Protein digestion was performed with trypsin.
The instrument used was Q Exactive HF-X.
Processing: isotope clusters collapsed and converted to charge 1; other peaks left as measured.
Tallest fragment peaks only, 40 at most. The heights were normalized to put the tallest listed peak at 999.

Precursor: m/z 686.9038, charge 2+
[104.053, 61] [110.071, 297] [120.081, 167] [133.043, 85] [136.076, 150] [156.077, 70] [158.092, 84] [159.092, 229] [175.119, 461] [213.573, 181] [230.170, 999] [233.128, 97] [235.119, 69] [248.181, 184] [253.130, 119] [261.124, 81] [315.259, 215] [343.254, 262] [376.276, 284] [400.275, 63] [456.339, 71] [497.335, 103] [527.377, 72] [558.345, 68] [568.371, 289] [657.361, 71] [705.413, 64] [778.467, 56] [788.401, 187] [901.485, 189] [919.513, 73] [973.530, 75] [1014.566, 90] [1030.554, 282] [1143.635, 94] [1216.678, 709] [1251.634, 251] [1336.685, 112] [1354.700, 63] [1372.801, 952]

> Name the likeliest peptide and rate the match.
(tmt)-LGPC(cam)MLLALR
Match confidence: secure, 99%

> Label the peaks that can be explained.
imm M (104.053), imm C(cam) (133.043), y1-NH3 (158.092), y1 (175.119), whole tag (230.170), a1 (315.259), b1 (343.254), b2 (400.275), b4 (657.361), b5 (788.401), b6 (901.485), y8 (973.530), b7 (1014.566), y9 (1030.554), prec (1372.801)

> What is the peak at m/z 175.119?
The peak at m/z 175.119 is assigned to y1, which represents the last residue (R), charge 1+.

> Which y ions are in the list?
y1, y8 and y9.

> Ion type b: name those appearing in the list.
b1, b2, b4, b5, b6 and b7.

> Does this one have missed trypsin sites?
No.